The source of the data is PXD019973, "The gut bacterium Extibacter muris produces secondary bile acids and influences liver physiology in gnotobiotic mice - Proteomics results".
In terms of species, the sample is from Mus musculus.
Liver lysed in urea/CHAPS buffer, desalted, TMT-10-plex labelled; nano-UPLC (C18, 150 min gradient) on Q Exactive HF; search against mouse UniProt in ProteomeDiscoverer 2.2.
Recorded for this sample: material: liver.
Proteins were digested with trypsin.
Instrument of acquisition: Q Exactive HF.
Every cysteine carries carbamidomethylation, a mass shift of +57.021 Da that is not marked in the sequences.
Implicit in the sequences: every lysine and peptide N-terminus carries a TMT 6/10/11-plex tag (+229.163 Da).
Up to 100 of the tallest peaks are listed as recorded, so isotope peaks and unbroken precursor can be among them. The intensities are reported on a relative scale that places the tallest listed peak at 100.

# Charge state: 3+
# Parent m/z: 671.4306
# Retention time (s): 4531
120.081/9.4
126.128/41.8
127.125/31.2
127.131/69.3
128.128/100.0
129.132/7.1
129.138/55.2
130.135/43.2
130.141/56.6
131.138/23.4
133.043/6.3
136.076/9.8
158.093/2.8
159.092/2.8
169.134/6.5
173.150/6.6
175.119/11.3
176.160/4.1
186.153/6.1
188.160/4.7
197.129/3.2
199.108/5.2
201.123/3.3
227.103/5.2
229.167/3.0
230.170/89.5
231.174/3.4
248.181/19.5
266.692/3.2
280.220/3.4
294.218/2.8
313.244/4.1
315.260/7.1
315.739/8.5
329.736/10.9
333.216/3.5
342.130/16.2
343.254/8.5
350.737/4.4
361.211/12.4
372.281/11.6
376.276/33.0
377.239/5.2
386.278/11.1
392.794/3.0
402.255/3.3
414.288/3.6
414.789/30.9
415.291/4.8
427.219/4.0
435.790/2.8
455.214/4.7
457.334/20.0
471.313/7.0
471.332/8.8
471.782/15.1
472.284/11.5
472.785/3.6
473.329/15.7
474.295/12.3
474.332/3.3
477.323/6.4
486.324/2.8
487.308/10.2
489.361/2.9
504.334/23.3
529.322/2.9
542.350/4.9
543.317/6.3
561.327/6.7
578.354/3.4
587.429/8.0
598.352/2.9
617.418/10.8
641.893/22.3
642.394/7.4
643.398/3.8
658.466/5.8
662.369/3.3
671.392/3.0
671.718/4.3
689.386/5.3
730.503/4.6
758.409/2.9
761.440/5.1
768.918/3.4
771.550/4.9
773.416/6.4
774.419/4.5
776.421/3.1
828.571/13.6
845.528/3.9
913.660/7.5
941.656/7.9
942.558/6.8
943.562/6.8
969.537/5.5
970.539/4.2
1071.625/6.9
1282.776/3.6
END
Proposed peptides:
1. KAIGLPEDLIQK (confident, 99%)
Modifications: only the fixed ones
Monoisotopic mass: 2011.2650 Da
Precursor error: +2.5 ppm
Bonds covered: 10 of 11
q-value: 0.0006
Assignments: 126.128 reporter ion, 127.125 reporter ion, 127.131 reporter ion, 128.128 reporter ion, 129.132 reporter ion, 129.138 reporter ion, 130.135 reporter ion, 130.141 reporter ion, 131.138 reporter ion, 230.170 cleaved tag, 231.174 cleaved tag+i, 294.218 b1^2, 329.736 b2^2, 342.130 int(PED), 376.276 y1, 386.278 b3^2, 414.789 b4^2, 415.291 b4^2+i, 455.214 int(LPED), 471.332 b5^2, 486.324 y2-18, 487.308 y2-17, 504.334 y2, 587.429 b1, 617.418 y3, 641.893 b8^2, 642.394 b8^2+i, 658.466 b2, 730.503 y4, 771.550 b3, 828.571 b4, 845.528 y5, 913.660 a5, 941.656 b5, 1071.625 y7, 1282.776 b8